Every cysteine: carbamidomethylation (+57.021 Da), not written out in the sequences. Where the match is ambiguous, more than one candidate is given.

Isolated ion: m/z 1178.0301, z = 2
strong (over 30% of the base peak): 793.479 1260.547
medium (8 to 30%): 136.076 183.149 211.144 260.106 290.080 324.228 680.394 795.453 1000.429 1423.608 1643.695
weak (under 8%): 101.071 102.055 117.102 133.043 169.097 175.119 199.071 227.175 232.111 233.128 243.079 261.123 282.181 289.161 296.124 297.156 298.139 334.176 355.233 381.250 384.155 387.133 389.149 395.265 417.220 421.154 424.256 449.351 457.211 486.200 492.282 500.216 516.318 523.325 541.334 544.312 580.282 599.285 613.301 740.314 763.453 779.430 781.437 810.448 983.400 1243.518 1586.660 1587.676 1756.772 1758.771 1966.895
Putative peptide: VCEPLLGYYPYPYCYQGGR
Posterior probability: 0.99
Modifications: only the fixed ones
Formula: C109H151N25O30S2
Mass error: -1.9 ppm
Intensity explained: 47%
Bond coverage: 14 of 18
Protein's organism: Homo sapiens
Observed mass: 2354.046 Da
Labelled peaks:
* 101.071 = immonium Q
* 102.055 = immonium E
* 133.043 = immonium C(cam)
* 136.076 = immonium Y
* 175.119 = y1
* 232.111 = a2
* 260.106 = b2
* 289.161 = y3
* 324.228 = int PLL
* 334.176 = int LGY
* 381.250 = int PLLG
* 384.155 = int GYY
* 387.133 = int CEP
* 389.149 = b3
* 417.220 = y4
* 421.154 = int PYC
* 486.200 = b4
* 500.216 = int CEPL
* 544.312 = int PLLGY
* 580.282 = y5
* 599.285 = b5
* 740.314 = y6
* 983.400 = y8-NH3
* 1000.429 = y8
* 1243.518 = y10-NH3
* 1260.547 = y10
* 1423.608 = y11
* 1586.660 = y12
* 1587.676 = y12 isotope
* 1643.695 = y13
* 1756.772 = y14

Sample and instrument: This sample is of Homo sapiens origin. The sample: material: normal palmar fascia explant tissue; clinical group: normal (carpal tunnel surgery control). Peptides were produced with trypsin as the protease. Spectrometer: Q Exactive.